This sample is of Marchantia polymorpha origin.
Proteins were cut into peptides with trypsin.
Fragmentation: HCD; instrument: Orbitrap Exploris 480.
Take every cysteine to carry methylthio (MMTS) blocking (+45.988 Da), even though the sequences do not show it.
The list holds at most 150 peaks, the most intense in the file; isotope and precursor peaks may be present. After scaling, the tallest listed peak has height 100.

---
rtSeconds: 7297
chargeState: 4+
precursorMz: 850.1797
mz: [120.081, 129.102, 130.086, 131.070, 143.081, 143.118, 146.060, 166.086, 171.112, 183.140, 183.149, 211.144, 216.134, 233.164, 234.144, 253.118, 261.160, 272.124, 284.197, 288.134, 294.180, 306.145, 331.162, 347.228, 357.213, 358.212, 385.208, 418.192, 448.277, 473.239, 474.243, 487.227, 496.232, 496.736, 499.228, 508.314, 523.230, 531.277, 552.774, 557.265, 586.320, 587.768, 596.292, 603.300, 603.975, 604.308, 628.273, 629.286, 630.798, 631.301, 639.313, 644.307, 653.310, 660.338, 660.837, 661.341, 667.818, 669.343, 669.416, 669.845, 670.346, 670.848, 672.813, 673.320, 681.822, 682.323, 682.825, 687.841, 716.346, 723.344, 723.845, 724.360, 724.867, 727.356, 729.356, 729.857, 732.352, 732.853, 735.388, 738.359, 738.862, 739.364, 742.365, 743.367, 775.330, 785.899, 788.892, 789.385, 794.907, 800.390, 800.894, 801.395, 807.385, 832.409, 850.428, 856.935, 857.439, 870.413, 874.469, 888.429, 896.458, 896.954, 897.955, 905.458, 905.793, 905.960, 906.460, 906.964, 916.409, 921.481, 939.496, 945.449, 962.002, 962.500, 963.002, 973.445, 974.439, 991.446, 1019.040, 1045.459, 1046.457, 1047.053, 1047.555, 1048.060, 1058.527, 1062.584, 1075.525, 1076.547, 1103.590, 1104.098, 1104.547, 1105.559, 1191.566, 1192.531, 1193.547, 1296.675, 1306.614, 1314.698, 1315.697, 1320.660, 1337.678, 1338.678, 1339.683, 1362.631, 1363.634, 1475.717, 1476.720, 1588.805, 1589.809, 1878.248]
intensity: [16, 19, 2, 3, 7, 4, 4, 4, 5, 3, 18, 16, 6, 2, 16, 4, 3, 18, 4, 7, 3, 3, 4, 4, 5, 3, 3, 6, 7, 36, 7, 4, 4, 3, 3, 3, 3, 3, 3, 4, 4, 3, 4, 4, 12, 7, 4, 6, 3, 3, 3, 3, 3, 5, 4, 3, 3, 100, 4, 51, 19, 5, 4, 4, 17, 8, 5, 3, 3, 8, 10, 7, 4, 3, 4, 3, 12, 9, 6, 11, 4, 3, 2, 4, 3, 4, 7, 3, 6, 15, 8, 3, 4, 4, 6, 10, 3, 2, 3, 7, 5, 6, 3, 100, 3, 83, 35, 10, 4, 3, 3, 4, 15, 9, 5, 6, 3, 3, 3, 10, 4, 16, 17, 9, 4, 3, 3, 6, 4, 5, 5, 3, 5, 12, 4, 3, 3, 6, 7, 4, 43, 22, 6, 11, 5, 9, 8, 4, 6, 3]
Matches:
* SKDSPGGPW[Trp->Kynurenin]EFLGLLPLFDPPRHDSAETISK, 85%
Share of listed intensity explained: 78% | Cleavages seen: 18 of 30 | Order not shown by the fragments: S1-K2, P5-G7, P8-W9, F18-D19, P20-D24, S25-E27, S30-K31
Fragment annotation:
120.081 immonium F
129.102 y1-18
130.086 y1-17
143.118 int LG-28
166.086 b3^2
171.112 int LG
183.149 int LP-28
211.144 int LP
216.134 b2
233.164 int FL-28
234.144 y2
261.160 int FL
284.197 int LGL
288.134 int PW[Trp->Kynurenin]
306.145 b7-18^2
331.162 b3
347.228 y3
358.212 int PLF
418.192 b4
448.277 y4
473.239 int PLFD
474.243 int PLFD iso1
499.228 int PGGPW[Trp->Kynurenin]
523.230 b10^2
587.768 b11-18^2
603.300 int PPRHD
603.975 y16^3
604.308 y16^3 iso1
628.273 int PGGPW[Trp->Kynurenin]E
629.286 b7
644.307 b12-18^2
653.310 b12^2
660.338 y12-18^2
660.837 y12-18^2 iso1
661.341 y12-18^2 iso2
669.343 y12^2
669.845 y12^2 iso1
670.346 y12^2 iso2
670.848 y12^2 iso3
672.813 b13-18^2
673.320 b13-18^2 iso1
681.822 b13^2
682.323 b13^2 iso1
682.825 b13^2 iso2
729.356 b14-18^2
729.857 b14-18^2 iso1
735.388 y7
738.359 b14^2
738.862 b14^2 iso1
739.364 b14^2 iso2
785.899 b15-18^2
794.907 b15^2
800.390 y14^2
800.894 y14^2 iso1
801.395 y14^2 iso2
832.409 y8-18
856.935 y15^2
857.439 y15^2 iso1
896.458 y16-18^2
896.954 y16-18^2 iso1
905.458 y16^2
905.960 y16^2 iso1
906.460 y16^2 iso2
906.964 y16^2 iso3
916.409 b9
962.002 y17^2
962.500 y17^2 iso1
963.002 y17^2 iso2
1045.459 b10
1046.457 b10 iso1
1047.053 y19^2
1047.555 y19^2 iso1
1048.060 y19^2 iso2
1103.590 y20^2
1104.098 y20^2 iso1
1192.531 b11
1320.660 y12-17
1337.678 y12
1338.678 y12 iso1
1339.683 y12 iso2
1362.631 b13
1363.634 b13 iso1
1475.717 b14
1476.720 b14 iso1
1588.805 b15
1589.809 b15 iso1